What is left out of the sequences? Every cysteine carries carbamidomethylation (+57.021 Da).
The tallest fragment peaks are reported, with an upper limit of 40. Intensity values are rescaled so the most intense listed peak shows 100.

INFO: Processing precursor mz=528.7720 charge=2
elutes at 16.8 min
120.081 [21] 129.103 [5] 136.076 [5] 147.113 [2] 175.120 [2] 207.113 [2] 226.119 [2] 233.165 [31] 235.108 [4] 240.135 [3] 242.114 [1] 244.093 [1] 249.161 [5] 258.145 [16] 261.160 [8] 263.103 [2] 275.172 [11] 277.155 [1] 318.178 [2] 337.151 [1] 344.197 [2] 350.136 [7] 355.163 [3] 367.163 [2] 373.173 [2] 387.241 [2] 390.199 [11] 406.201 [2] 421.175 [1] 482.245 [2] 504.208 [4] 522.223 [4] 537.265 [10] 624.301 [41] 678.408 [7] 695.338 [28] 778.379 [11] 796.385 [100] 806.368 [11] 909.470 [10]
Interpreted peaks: y1+ 147.11, y2+ 275.17, y3+ 390.20, y4+ 537.27, y5+ 624.30, y6+ 695.34, y7+ 796.39, y8+ 909.47, b2+ 261.16, y1-H2O+ 129.10, y2-NH3+ 258.15, y3-NH3+ 373.17, y7-H2O+ 778.38, b3-H2O+ 344.20, a2+ 233.17, internal SF-CO 207.11, internal SF 235.11, internal DQ 244.09, internal FD 263.10, internal SFD 350.14, internal ASFD 421.18, Imm-F 120.08
Possible identities:
  FLTASFDQK	near certain
Elemental formula: C49H73N11O15 | Monoisotopic mass: 1055.5288 Da | Bond coverage: 8 of 8 | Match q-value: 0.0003 | From protein: Aminopeptidase N, putative (BN1205_065140, B9Q7I5) | Neutral mass: 1055.529 Da

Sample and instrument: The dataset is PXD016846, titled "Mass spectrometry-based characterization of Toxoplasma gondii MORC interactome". Species listed for the study: Toxoplasma gondii RH and Toxoplasma gondii PRU. Conditions of this sample: genotype: HA-Flag-tagged MORC, ku80 knockout; material: parasite cell extract, affinity purified eluate gel band; treatment: anti-FLAG pull-down of MORC. The enzyme used for digestion was trypsin.